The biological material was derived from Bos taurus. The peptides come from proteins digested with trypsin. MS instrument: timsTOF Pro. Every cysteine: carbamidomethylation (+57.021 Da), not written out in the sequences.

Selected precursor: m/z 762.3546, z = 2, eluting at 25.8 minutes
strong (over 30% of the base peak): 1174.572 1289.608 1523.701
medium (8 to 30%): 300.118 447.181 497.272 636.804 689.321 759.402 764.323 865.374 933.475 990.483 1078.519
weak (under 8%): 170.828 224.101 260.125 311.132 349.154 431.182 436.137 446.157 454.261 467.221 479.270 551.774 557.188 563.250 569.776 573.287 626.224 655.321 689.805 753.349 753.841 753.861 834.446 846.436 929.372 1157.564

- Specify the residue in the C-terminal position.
  K, that is, lysine.

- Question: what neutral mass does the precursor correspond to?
  It is 1522.695 Da, since (m/z − 1.00728) × 2 gives that value.

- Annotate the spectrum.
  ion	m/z
y5	497.272
y7	759.402
y8	846.436
y9	933.475
y10	990.483
y12	1174.572
y13	1289.608
b4	447.181
b14++	689.321
y12-NH3	1157.564
y13-NH3++	636.804
p-H2O++	753.349
p-NH3++	753.841
p	1523.701
int. SDP	300.118

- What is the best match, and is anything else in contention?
  FSDPSGSSYVAAAHK [0.99]